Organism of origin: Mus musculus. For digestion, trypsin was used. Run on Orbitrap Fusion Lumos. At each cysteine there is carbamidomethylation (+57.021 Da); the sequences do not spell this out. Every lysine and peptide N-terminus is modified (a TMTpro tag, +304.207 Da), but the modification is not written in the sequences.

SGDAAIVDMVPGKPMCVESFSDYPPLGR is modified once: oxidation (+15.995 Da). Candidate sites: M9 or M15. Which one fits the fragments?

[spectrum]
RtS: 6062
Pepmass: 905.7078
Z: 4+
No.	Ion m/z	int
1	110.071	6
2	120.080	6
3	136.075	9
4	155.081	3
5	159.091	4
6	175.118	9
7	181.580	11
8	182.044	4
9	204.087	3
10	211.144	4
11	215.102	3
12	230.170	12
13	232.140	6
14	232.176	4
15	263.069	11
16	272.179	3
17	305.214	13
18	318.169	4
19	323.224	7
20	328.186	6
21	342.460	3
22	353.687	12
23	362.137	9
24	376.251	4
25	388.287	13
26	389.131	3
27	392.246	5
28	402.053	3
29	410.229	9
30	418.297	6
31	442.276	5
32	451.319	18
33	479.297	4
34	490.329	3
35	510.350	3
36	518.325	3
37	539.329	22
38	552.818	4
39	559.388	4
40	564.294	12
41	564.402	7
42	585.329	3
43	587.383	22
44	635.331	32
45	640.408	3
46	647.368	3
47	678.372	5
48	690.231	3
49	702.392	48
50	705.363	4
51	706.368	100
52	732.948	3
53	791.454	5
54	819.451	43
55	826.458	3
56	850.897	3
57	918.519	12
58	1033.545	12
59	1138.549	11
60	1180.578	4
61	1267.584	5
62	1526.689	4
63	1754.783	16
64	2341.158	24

M9 is the site: SGDAAIVDM(ox)VPGKPMCVESFSDYPPLGR. b9 at 1180.578, y15 at 1754.783 and y18 at 2341.158 can be explained by M9 but not by M15.

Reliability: 0.99
Assigned peaks:
706.368 → b5
702.392 → y6
819.451 → b6
635.331 → b4
2341.158 → y18
539.329 → y5
587.383 → int. PGK
1754.783 → y15
305.214 → whole tag
564.294 → b3
918.519 → b7
1033.545 → b8
263.069 → int. DM(ox)
1138.549 → y10
175.118 → y1
362.137 → int. VDM(ox)
136.075 → imm(Y)
232.140 → y2
120.080 → imm(F)
328.186 → int. IVD
678.372 → a5
442.276 → y4
1267.584 → y11
392.246 → b1
791.454 → a6
1180.578 → b9
1526.689 → y13
211.144 → int. PL
490.329 → int. GK
215.102 → int. VD
389.131 → int. PMC
155.081 → int. PG